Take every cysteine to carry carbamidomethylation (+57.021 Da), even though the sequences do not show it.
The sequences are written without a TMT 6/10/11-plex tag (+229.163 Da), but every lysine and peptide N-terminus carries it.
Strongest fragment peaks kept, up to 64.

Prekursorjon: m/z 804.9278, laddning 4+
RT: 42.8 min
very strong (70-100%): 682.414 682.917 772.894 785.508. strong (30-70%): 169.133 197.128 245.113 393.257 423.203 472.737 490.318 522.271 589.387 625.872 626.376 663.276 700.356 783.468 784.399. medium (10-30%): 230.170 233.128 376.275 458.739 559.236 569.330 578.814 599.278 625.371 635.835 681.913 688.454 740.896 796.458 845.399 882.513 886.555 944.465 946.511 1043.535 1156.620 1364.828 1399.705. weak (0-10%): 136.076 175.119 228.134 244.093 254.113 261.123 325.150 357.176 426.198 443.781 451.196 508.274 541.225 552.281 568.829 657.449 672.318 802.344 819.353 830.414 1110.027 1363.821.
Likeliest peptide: EHGYEVVLNEPYPSSATDLTPVVNK [0.99]
PTMs: only the fixed ones
Molecular formula: C139[13C]8H228N32[15N]2O46
Precursor error: +2.0 ppm
Bond coverage: 13 of 24
Peak assignments:
m/z 376.275: y1
m/z 490.318: y2
m/z 589.387: y3
m/z 688.454: y4
m/z 785.508: y5
m/z 393.257: y5^2
m/z 886.555: y6
m/z 443.781: y6^2
m/z 845.399: b5
m/z 423.203: b5^2
m/z 944.465: b6
m/z 472.737: b6^2
m/z 1043.535: b7
m/z 522.271: b7^2
m/z 1156.620: b8
m/z 578.814: b8^2
m/z 635.835: b9^2
m/z 1399.705: b10
m/z 700.356: b10^2
m/z 830.414: b12^2
m/z 357.176: int LNE
m/z 559.236: int PSSATD
m/z 136.076: imm Y
m/z 230.170: tag ion

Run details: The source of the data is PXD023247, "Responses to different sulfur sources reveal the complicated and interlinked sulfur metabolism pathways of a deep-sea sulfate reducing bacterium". Source organism: Oceanidesulfovibrio marinus. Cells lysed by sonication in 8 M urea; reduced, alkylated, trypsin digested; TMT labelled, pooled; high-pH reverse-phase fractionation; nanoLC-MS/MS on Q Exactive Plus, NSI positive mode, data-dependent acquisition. The sample: run type: fraction series; strain: CS1; material: cells. The proteins were cleaved with trypsin. Instrument and fragmentation method: Q Exactive Plus, HCD.